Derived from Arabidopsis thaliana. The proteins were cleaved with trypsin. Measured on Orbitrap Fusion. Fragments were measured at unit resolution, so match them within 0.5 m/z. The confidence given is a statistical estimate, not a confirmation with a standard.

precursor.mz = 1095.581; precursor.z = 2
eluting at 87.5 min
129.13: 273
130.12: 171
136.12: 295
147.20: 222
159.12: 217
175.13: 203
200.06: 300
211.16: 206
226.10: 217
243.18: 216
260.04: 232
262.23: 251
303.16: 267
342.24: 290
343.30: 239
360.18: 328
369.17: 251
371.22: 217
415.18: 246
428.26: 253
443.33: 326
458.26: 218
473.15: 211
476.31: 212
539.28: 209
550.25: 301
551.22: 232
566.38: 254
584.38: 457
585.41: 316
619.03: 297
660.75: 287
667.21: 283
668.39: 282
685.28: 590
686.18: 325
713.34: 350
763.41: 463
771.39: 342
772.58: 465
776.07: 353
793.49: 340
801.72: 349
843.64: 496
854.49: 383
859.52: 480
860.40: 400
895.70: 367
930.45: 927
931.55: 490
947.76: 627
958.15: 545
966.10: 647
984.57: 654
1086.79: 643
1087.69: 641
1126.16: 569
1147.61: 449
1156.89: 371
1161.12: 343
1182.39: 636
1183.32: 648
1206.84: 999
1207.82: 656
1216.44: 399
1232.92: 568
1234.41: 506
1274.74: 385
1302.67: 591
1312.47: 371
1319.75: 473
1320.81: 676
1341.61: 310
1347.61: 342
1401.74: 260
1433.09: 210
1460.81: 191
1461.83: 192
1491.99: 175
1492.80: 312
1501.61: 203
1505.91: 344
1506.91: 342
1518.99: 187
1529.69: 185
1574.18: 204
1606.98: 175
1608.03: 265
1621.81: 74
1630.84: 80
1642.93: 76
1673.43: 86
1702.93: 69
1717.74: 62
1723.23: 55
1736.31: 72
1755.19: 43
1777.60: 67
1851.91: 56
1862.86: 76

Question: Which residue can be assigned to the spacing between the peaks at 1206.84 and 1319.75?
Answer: A difference of 112.91 is observed; it matches leucine or isoleucine (L/I), residue mass 113.08.

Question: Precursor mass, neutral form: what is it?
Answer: The neutral mass is 2189.147 Da, from (m/z − 1.00728) × 2.

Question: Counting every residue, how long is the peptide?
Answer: The peptide is 19 residues long.

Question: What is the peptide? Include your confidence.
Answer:
#1 LNNNQTWLIYASSPINLTK (0.99)

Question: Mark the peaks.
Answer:
147.20,y1
772.58,y7
859.52,y8
930.45,y9
1206.84,y11
1319.75,y12
660.75,y12++
1505.91,y13
1606.98,y14
342.24,b3
584.38,b5
984.57,b8
129.13,y1-H2O
458.26,y4-NH3
1717.74,y15-NH3
211.16,b2-NH3
566.38,b5-H2O
667.21,b6-H2O
854.49,b7-NH3
1401.74,b12-NH3
200.06,a2
428.26,a4
685.28,b6 or y6
1086.79,parent-H2O++
136.12,Y immonium
159.12,W immonium
931.55,y9 M+1
1207.82,y11 M+1
1506.91,y13 M+1

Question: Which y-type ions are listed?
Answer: y1, y7, y8, y9, y11, y12, y13 and y14.

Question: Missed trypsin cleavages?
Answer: There are none.

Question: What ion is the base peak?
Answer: Peak at m/z 1206.84, assigned y11: the last 11 residues (IYASSPINLTK), charge 1+.